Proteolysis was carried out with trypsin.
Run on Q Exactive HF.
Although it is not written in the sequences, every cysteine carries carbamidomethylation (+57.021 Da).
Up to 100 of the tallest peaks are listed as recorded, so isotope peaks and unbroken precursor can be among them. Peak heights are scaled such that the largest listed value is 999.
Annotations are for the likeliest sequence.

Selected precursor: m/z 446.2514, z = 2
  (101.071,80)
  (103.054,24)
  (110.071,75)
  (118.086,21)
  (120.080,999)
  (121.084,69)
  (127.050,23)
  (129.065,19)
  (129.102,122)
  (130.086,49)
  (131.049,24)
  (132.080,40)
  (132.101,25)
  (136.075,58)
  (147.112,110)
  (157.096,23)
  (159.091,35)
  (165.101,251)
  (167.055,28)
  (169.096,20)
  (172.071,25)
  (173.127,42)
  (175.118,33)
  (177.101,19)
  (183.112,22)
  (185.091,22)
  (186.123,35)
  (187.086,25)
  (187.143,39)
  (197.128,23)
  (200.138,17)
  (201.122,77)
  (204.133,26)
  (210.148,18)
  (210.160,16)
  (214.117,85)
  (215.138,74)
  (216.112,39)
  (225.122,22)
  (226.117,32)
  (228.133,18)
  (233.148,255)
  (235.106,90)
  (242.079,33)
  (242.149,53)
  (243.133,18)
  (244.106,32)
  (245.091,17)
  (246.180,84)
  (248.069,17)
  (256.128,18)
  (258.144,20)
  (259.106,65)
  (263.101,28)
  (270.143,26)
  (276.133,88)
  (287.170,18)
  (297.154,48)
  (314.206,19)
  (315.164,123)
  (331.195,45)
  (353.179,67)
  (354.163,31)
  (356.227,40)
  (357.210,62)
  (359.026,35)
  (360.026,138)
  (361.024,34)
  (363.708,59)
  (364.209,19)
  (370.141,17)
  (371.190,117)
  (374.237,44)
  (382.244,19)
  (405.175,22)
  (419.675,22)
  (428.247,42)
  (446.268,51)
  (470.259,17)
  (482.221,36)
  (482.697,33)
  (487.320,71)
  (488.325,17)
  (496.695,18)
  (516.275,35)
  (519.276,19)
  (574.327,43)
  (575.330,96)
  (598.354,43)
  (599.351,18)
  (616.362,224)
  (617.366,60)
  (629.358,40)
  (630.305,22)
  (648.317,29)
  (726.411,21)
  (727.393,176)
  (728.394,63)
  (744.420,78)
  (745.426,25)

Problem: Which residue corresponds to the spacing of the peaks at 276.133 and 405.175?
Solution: The residue mass of glutamate (E) is 129.043, which matches the gap of 129.042.

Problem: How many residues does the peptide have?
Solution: Number of residues: 7.

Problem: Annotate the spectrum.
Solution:
147.11 → y1
246.18 → y2
374.24 → y3
487.32 → y4
616.36 → y5
744.42 → y6
276.13 → b2
405.18 → b3
129.10 → y1-H2O
130.09 → y1-NH3
356.23 → y3-H2O
357.21 → y3-NH3
598.35 → y5-H2O
726.41 → y6-H2O
727.39 → y6-NH3
363.71 → y6-H2O(2+)
259.11 → b2-NH3
353.18 → QEL-H2O internal
371.19 → QEL internal
470.26 → ELQV internal
101.07 → imm(Q)
120.08 → imm(F)
121.08 → imm(F) M+1
364.21 → y6-H2O(2+) M+1
488.33 → y4 M+1
617.37 → y5 M+1
728.39 → y6-NH3 M+1
745.43 → y6 M+1

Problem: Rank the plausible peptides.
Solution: FQELQVK (prob. 99%)

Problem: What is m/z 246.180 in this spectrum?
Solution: m/z 246.180 is labelled y2, which refers to the last 2 residues (VK), charge 1+.